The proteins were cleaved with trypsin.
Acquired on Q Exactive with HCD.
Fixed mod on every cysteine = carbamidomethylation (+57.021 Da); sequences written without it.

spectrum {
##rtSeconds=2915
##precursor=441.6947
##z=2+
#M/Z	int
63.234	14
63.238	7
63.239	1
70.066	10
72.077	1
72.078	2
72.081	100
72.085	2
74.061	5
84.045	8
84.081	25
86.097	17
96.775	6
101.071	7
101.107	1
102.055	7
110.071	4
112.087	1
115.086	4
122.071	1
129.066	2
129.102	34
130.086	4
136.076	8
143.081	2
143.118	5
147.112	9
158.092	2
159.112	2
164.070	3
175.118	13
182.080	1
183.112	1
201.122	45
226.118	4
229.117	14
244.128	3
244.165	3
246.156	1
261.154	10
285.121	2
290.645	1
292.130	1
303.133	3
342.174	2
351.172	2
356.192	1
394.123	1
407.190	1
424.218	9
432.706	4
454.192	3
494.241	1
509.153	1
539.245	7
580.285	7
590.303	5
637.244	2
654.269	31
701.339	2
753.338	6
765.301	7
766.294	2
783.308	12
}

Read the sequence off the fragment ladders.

With m/z 441.6947 and charge 2+, the precursor has a neutral mass of 881.375 Da.

y series, C-terminal end first, starting from the mass of water plus a proton (19.018):
y1 147.112: +128.094 = K
y2 261.154: +114.042 = N
y3 424.218: +163.064 = Y
y4 539.245: +115.027 = D
y5 654.269: +115.024 = D
y6 783.308: +129.039 = E
From the end of the y ladder to the whole peptide (MH+): 99.07 = V

The spectrum is assigned to VEDDYNK, calculated mass 881.377 Da.

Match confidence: 99%
Peak labels: 72.081 -> immonium V | 84.045 -> immonium E-H2O | 84.081 -> immonium K-NH3 | 101.107 -> immonium K | 102.055 -> immonium E | 129.102 -> y1-H2O | 130.086 -> y1-NH3 | 136.076 -> immonium Y | 147.112 -> y1 | 201.122 -> a2 | 229.117 -> b2 | 244.128 -> y2-NH3 | 261.154 -> y2 | 394.123 -> int. DDY | 407.190 -> y3-NH3 | 424.218 -> y3 | 539.245 -> y4 | 637.244 -> y5-NH3 | 654.269 -> y5 | 765.301 -> y6-H2O | 766.294 -> y6-NH3 | 783.308 -> y6